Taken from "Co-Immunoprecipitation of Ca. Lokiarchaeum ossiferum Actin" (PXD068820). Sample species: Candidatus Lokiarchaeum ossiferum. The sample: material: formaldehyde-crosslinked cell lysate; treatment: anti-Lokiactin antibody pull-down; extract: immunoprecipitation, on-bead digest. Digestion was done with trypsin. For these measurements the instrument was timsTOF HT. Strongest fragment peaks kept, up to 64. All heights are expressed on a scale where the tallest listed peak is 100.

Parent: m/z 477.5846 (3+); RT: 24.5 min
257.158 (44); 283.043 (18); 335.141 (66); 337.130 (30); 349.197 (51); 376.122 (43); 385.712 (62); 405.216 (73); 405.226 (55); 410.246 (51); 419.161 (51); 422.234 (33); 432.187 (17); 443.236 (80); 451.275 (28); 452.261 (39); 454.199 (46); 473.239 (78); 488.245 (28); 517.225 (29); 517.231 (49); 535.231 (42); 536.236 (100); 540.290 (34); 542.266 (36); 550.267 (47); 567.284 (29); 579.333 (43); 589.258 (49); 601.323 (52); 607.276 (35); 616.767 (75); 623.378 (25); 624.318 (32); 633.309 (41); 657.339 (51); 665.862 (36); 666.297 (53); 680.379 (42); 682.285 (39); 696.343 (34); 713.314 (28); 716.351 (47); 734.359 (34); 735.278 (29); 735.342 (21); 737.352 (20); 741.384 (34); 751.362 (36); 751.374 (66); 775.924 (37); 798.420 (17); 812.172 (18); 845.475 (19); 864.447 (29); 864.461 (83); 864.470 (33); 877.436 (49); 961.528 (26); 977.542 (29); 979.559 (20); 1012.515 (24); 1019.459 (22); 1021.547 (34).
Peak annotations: 422.234 is y3; 751.374 is y6; 864.461 is y7; 977.542 is y8; 601.323 is y10++; 454.199 is b4; 567.284 is b5; 680.379 is b6; 405.216 is y3-NH3; 734.359 is y6-NH3; 550.267 is b5-NH3; 877.436 is b8-H2O
Peptide: TQSHIIQSNFQK
ID confidence: 0.90
Close rivals: n/a
Modifications: none | Theoretical neutral mass: 1429.7314 Da | Explained intensity: 22% | Cleavages seen: 5 of 11 | Taxon: Candidatus Lokiarchaeum | Observed mass: 1429.732 Da